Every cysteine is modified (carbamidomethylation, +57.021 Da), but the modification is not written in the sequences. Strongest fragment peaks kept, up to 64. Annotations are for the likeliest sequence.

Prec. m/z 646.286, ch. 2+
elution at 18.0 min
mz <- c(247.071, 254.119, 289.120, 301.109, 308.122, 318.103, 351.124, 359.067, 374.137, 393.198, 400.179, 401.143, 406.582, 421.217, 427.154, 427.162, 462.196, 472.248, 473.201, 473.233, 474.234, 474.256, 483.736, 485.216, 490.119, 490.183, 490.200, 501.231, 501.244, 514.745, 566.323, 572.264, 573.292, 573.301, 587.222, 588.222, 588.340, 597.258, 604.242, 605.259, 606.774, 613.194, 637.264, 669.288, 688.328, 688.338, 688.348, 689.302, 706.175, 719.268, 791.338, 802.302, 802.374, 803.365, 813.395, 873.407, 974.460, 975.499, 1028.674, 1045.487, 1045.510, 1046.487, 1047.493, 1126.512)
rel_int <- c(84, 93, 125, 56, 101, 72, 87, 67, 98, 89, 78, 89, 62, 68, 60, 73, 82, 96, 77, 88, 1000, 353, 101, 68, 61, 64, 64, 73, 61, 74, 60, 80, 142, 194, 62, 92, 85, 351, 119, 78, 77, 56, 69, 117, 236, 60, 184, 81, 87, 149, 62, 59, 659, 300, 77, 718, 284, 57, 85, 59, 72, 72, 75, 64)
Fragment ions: y4 (474.234), y5 +V (573.301), y6 +D (688.328), y7 +N (802.374), y8 +A (873.407), y9 +T (974.460), y10 +A (1045.487), b2 +MD (247.071), b5 +ATA (490.200), b6 +N (604.242), b7 +D (719.268), y10-NH3^2 (514.745), b4-H2O (401.143), b6-NH3 (587.222), y10+i (1046.487), y10+2i (1047.493)
Likeliest peptide: MDATANDVPSDR - high
Modified residues: none
Formula: C50H82N16O22S
Calculated monoisotopic mass: 1290.5510 Da
Cleavages seen: 7 of 11
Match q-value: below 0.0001
Organism: Homo sapiens

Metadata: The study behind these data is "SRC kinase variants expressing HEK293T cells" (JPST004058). Source organism: Homo sapiens. Sample details: strain: HEK293T; material: cell lysate; extract: TiO2 phosphopeptide enrichment. Proteins were proteolysed with trypsin.